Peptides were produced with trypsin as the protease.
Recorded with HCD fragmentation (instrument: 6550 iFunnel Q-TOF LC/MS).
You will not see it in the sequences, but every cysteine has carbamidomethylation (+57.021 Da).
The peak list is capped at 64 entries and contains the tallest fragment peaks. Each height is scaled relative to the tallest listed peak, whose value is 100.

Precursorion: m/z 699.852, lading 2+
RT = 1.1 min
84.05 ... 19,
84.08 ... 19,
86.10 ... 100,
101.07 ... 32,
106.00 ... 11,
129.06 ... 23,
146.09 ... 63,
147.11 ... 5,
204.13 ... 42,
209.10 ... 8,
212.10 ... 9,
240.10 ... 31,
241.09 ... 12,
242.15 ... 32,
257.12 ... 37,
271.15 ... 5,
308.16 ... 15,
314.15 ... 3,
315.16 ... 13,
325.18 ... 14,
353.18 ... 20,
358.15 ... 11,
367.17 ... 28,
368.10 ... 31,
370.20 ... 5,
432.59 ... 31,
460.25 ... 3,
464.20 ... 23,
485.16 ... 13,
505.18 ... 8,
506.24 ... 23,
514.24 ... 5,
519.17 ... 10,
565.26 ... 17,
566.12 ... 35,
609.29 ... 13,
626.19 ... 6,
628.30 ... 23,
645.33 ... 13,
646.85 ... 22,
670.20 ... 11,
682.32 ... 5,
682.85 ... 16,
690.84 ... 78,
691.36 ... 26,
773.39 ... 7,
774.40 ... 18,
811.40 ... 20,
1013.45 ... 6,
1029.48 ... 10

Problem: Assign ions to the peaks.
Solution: imm K-NH3 at 84.08, imm L/I at 86.10, a_1 at 101.07, y_1 at 147.11, y_2 at 204.13, b_2-NH3 at 240.10, b_2 at 257.12, y_3-NH3 at 315.16, b_3-NH3 at 353.18, b_3 at 370.20, y_4 at 460.25, b_5-NH3 at 609.29, y_6-NH3 at 628.30, y_6 at 645.33, prec-H2O++ at 690.84, prec-NH3++ at 691.36, y_7 at 773.39, b_7 at 811.40, y_9 at 1029.48

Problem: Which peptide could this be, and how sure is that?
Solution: {"QQIQQQGQQQGK": "99%"}

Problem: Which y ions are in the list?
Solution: y1, y2, y4, y6, y7 and y9.